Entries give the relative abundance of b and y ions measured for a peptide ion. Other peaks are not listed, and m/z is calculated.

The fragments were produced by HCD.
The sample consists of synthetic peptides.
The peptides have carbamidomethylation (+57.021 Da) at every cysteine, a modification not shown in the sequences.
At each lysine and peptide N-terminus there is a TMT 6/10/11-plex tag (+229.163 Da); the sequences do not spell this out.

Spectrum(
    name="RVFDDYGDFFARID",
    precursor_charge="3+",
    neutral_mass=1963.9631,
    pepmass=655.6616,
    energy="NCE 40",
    peakList={431.7346: (100, "b5^2"), 374.2212: (65, "b4^2"), 599.2905: (62, "b8^2"), 768.4039: (33, "y6"), 621.3355: (25, "y5"), 940.4523: (24, "y8"), 474.2671: (17, "y4"), 1103.5156: (17, "y9"), 193.6393: (16, "b1^2"), 672.8247: (13, "b9^2"), 883.4308: (13, "y7"), 1197.5737: (12, "b8"), 862.4620: (11, "b5"), 746.3589: (9, "b10^2"), 1218.5426: (9, "y10"), 316.7077: (7, "b3^2"), 513.2663: (7, "b6^2"), 541.7770: (7, "b7^2"), 747.4351: (7, "b4"), 247.1288: (6, "y2"), 134.0448: (5, "y1"), 386.2713: (5, "b1")}
)

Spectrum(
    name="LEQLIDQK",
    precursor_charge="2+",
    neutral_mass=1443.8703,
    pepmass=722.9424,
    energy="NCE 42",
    peakList={472.2969: (100, "b2"), 600.3555: (83, "b3"), 343.2543: (74, "b1"), 732.4453: (36, "y4"), 713.4395: (26, "b4"), 845.5294: (21, "y5"), 1102.6306: (19, "y7"), 504.3343: (16, "y2"), 376.2757: (7, "y1"), 619.3613: (5, "y3")}
)

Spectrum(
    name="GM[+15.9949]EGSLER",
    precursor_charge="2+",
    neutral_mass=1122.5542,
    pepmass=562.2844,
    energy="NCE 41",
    peakList={175.1190: (100, "y1"), 561.2991: (34, "y5"), 690.3417: (21, "y6"), 287.1917: (10, "b1"), 707.3232: (10, "b5"), 304.1616: (7, "y2"), 417.2456: (7, "y3"), 504.2776: (3, "y4"), 620.2911: (3, "b4")}
)

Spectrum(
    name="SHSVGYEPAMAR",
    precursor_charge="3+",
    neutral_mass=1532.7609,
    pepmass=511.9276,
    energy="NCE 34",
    peakList={545.2864: (100, "y5"), 349.1952: (56, "b5^2"), 271.1502: (46, "b3^2"), 894.4138: (35, "y8"), 541.2932: (27, "b3"), 273.1469: (25, "y5^2"), 454.2611: (22, "b2"), 227.6342: (19, "b2^2"), 697.3831: (18, "b5"), 495.2481: (15, "b7^2"), 674.3290: (15, "y6"), 448.2337: (14, "y4"), 320.6844: (11, "b4^2"), 175.1190: (10, "y1"), 430.7268: (10, "b6^2"), 377.1966: (8, "y3"), 640.3616: (8, "b4"), 837.3923: (7, "y7"), 246.1561: (5, "y2"), 317.2022: (4, "b1"), 860.4464: (4, "b6"), 989.4890: (4, "b7"), 993.4822: (3, "y9"), 543.7745: (1, "b8^2"), 579.2931: (1, "b9^2")}
)

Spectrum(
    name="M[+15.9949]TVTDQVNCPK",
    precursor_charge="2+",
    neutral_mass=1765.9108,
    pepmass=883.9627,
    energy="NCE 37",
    peakList={473.3285: (100, "y2"), 747.4021: (37, "y4"), 633.3591: (29, "y3"), 974.5291: (28, "y6"), 1289.6721: (17, "y9"), 1190.6036: (16, "y8"), 376.2757: (14, "y1"), 846.4705: (14, "y5"), 1089.5560: (13, "y7"), 377.2056: (11, "b1"), 793.3963: (10, "b5"), 478.2533: (8, "b2"), 1390.7197: (8, "y10"), 577.3217: (7, "b3"), 921.4549: (7, "b6"), 1020.5233: (4, "b7"), 678.3694: (3, "b4"), 1134.5663: (3, "b8"), 1294.5969: (2, "b9")}
)

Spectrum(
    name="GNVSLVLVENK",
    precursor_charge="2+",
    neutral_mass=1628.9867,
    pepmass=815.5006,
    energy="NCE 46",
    peakList={587.3350: (100, "b4"), 401.2346: (82, "b2"), 700.4191: (55, "b5"), 500.3030: (46, "b3"), 287.1917: (34, "b1"), 799.4875: (28, "b6"), 376.2757: (18, "y1"), 490.3187: (16, "y2"), 619.3613: (10, "y3"), 912.5716: (8, "b7"), 718.4297: (6, "y4"), 831.5137: (4, "y5"), 416.2605: (1, "y5^2"), 930.5822: (1, "y6")}
)

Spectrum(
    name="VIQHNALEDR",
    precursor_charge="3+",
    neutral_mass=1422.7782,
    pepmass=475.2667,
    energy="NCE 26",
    peakList={411.2452: (100, "b5^2"), 570.3813: (94, "b3"), 603.3097: (69, "y5"), 717.3526: (67, "y6"), 354.2237: (57, "b4^2"), 446.7637: (57, "b6^2"), 532.2725: (41, "y4"), 175.1190: (27, "y1"), 427.7094: (27, "y7^2"), 442.3227: (25, "b2"), 290.1459: (23, "y2"), 419.1885: (21, "y3"), 625.3406: (17, "b9^2"), 567.8271: (13, "b8^2"), 503.3058: (10, "b7^2"), 329.2386: (8, "b1"), 707.4402: (8, "b4"), 854.4115: (8, "y7"), 359.1799: (2, "y6^2"), 548.2807: (2, "y9^2")}
)

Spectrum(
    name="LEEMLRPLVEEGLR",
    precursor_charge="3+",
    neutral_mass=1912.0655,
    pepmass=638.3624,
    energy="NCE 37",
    peakList={912.5149: (100, "y8"), 175.1190: (60, "y1"), 813.4421: (56, "b12^2"), 345.2245: (48, "y3"), 501.2862: (48, "b6^2"), 601.3395: (48, "b3"), 732.3799: (48, "b4"), 720.4101: (40, "b10^2"), 474.2671: (32, "y4"), 721.3952: (32, "y12^2"), 784.9314: (32, "b11^2"), 785.9165: (28, "y13^2"), 656.8739: (24, "y11^2"), 869.9842: (24, "b13^2"), 702.3781: (20, "y6"), 845.4640: (20, "b5"), 343.2543: (16, "b1"), 472.2969: (16, "b2"), 603.3097: (16, "y5"), 606.3546: (12, "b8^2"), 655.8888: (12, "b9^2"), 815.4622: (12, "y7"), 456.7611: (8, "y8^2")}
)

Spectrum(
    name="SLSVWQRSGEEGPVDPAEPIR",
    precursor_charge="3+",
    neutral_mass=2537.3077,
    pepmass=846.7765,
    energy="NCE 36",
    peakList={682.3882: (100, "y6"), 928.9706: (64, "b15^2"), 385.2558: (18, "y3"), 175.1190: (12, "y1"), 616.3867: (9, "b4"), 744.8859: (8, "b11^2"), 517.3184: (7, "b3"), 317.2022: (6, "b1"), 680.3646: (6, "b10^2"), 773.3966: (6, "b12^2"), 802.4661: (5, "b5"), 1050.5579: (5, "y10"), 430.2863: (4, "b2"), 543.8165: (4, "b7^2"), 871.4572: (4, "b14^2"), 1077.5369: (4, "b18^2"), 797.4152: (3, "y7"), 993.5364: (2, "y9"), 1013.0156: (2, "b17^2"), 1179.6005: (2, "y11"), 1452.6965: (2, "y14"), 497.2718: (1, "y9^2"), 514.2984: (1, "y4"), 821.9230: (1, "b13^2"), 977.4970: (1, "b16^2"), 1055.0216: (1, "y19^2"), 1182.6053: (1, "b20^2"), 1365.6644: (1, "y13")}
)

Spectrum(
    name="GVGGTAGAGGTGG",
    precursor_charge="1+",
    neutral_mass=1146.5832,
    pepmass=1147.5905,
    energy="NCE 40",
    peakList={287.1917: (100, "b1"), 601.3507: (55, "b5"), 386.2601: (46, "b2"), 500.3030: (45, "b4"), 729.4092: (40, "b7"), 443.2816: (34, "b3"), 672.3878: (29, "b6"), 800.4464: (10, "b8"), 857.4678: (7, "b9"), 914.4893: (4, "b10"), 133.0608: (2, "y2"), 234.1084: (2, "y3")}
)

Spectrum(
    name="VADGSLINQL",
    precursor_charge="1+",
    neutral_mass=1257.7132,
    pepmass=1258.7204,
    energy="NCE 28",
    peakList={515.3027: (100, "b3"), 885.5243: (30, "b7"), 772.4402: (28, "b6"), 400.2757: (19, "b2"), 329.2386: (17, "b1"), 659.3562: (16, "b5"), 999.5672: (9, "b8"), 572.3242: (7, "b4"), 1127.6259: (6, "b9"), 374.2034: (3, "y3"), 930.4891: (3, "y9"), 487.2875: (2, "y4"), 260.1605: (1, "y2"), 859.4520: (1, "y8")}
)